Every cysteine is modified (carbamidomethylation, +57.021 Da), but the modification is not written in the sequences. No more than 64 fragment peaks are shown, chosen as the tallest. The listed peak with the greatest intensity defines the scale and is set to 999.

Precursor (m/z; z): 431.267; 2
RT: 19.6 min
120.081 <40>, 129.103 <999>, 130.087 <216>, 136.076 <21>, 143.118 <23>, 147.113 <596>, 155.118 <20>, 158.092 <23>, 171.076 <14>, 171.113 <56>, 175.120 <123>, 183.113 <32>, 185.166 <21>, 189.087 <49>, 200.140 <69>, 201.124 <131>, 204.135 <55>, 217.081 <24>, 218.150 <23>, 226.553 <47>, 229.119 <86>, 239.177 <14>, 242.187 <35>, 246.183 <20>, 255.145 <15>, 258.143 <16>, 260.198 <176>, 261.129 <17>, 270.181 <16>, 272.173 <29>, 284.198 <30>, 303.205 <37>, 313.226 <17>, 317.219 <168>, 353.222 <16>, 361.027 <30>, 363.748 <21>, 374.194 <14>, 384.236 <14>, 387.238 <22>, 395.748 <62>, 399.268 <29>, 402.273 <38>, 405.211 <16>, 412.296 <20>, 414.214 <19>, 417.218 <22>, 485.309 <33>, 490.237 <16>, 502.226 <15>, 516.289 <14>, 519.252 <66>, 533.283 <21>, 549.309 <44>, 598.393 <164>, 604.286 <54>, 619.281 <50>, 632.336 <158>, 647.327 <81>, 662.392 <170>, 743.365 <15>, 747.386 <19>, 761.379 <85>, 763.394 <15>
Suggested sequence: AKLM[+15.9949]VGVK
Certainty: 99%
Other possibilities: none
Modifications: oxidation on M4
Elemental formula: C38H72N10O10S
Monoisotopic mass: 860.5154 Da
Intensity explained: 56%
Assigned peaks:
129.103: y1-H2O
130.087: y1-NH3
147.113: y1
183.113: b2-NH3
200.140: b2
246.183: y2
303.205: y3
313.226: b3
363.748: y7-CH4SO++
387.238: y7-NH3++
395.748: y7++
399.268: parent-CH4SO++
402.273: y4
417.218: internal LM[+15.9949]VG
485.309: y5-CH4SO
549.309: y5
598.393: y6-CH4SO
662.392: y6

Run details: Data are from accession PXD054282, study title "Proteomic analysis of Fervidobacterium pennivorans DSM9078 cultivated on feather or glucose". Sample from Fervidobacterium pennivorans DSM 9078. Sample details: strain: DSM 9078; genome: CP003260. enzyme=trypsin. The instrument used was Orbitrap Exploris 480.